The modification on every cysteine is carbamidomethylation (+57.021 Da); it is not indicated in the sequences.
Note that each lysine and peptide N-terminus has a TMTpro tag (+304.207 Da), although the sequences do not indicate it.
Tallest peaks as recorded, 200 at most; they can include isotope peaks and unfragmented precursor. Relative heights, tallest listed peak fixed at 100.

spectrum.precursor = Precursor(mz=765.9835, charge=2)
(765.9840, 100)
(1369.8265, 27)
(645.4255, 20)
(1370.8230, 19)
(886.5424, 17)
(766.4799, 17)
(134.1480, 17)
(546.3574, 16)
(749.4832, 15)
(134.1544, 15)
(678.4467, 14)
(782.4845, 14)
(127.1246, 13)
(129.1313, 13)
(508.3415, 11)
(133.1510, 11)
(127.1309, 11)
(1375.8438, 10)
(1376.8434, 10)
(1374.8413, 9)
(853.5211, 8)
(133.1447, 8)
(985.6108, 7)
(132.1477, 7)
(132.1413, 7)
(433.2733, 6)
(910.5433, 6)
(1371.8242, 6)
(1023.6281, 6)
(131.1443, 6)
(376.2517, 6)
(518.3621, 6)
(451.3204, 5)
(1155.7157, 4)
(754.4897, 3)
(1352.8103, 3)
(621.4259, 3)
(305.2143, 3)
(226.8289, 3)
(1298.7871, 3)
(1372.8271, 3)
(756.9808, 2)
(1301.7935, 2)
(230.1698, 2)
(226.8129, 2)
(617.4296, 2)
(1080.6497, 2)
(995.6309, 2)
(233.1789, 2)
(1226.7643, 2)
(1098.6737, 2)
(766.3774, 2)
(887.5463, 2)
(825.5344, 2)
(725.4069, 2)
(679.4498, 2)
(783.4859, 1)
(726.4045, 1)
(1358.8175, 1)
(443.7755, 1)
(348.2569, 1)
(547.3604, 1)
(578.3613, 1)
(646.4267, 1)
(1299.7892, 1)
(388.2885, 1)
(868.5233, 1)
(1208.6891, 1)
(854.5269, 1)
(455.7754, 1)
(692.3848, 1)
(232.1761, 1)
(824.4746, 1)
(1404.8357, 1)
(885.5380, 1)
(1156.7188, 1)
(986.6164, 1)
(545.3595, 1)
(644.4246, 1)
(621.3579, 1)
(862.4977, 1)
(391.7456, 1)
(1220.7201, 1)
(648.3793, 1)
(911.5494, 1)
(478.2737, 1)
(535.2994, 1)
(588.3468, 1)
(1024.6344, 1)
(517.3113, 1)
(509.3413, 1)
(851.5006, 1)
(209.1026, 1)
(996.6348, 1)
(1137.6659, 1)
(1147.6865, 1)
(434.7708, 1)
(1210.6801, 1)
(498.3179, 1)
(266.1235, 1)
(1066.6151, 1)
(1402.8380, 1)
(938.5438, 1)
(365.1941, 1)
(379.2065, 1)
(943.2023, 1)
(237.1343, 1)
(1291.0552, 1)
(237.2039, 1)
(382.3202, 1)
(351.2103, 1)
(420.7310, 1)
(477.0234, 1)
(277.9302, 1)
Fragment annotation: y1 at 451.3204, y2 at 508.3415, y3 at 621.4259, y4 at 678.4467, y5 at 749.4832, y6 at 886.5424, y6++ at 443.7755, y7 at 985.6108, y9 at 1155.7157, y9++ at 578.3613, b1 at 376.2517, b2 at 433.2733, b3 at 546.3574, b4 at 645.4255, b5 at 782.4845, b5++ at 391.7456, b6 at 853.5211, b7 at 910.5433, b7++ at 455.7754, b8 at 1023.6281, b9 at 1080.6497, a1 at 348.2569, a3 at 518.3621, a4 at 617.4296, a5 at 754.4897, a8 at 995.6309, precursor-H2O++ at 756.9808, precursor++ at 765.9840, HA internal at 209.1026, VH internal at 237.1343, HAG internal at 266.1235, VHAG internal at 365.1941, HAGI internal at 379.2065, whole tag at 305.2143, tag reporter at 127.1246, tag reporter at 127.1309, tag reporter at 129.1313, tag reporter at 131.1443, tag reporter at 132.1413, tag reporter at 132.1477, tag reporter at 133.1447, tag reporter at 133.1510, tag reporter at 134.1480, tag reporter at 134.1544, y2 iso1 at 509.3413, b3 iso1 at 547.3604, b4 iso1 at 646.4267, y4 iso1 at 679.4498, precursor++ iso1 at 766.4799, b5 iso1 at 783.4859, b6 iso1 at 854.5269, y6 iso1 at 887.5463, b7 iso1 at 911.5494, y7 iso1 at 986.6164, a8 iso1 at 996.6348, b8 iso1 at 1024.6344, y9 iso1 at 1156.7188
Ranked matches:
#1 AGIVHAGIGK, 0.99
PTMs: only the fixed ones
Monoisotopic mass: 1529.9539 Da
Mass error: -0.9 ppm
Share of listed intensity explained: 76%
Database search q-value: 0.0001
Protein: Large ribosomal subunit protein uL1 (rplA, Q6MJ04)
Residues the ladder does not order: none

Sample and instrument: The biological source of the sample is Bdellovibrio bacteriovorus HD100. Sample details: strain: HD100 and K-12 MG1655; material: cell pellet; genotype: wild type; medium: Ca/HEPES buffer. For digestion, trypsin was used. Which instrument? Orbitrap Fusion Lumos.